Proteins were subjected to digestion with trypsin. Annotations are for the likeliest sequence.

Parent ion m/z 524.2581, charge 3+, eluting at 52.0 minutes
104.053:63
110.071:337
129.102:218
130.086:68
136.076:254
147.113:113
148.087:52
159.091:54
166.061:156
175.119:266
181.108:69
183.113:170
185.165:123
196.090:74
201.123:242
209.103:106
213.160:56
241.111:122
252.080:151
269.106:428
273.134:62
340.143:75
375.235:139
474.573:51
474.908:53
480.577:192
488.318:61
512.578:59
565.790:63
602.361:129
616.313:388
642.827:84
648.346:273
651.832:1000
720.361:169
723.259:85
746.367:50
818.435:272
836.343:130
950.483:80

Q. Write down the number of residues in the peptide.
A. 13 residues long.

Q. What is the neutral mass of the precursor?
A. 1569.752 Da, the result of (m/z minus 1.00728) times 3.

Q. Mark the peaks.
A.
| m/z | ion |
|---|---|
| 104.053 | imm. M |
| 110.071 | imm. H |
| 136.076 | imm. Y |
| 175.119 | y1 |
| 181.108 | int. HA-CO |
| 209.103 | int. HA |
| 241.111 | a2 |
| 269.106 | b2 |
| 340.143 | b3 |
| 480.577 | y12 3+ |
| 565.790 | y9 2+ |
| 616.313 | y10 2+ |
| 642.827 | y11-H2O 2+ |
| 648.346 | y6 |
| 651.832 | y11 2+ |
| 720.361 | y12 2+ |
| 950.483 | y8-NH3 |

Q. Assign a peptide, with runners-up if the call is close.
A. MHATYYRPGGVYR - 99%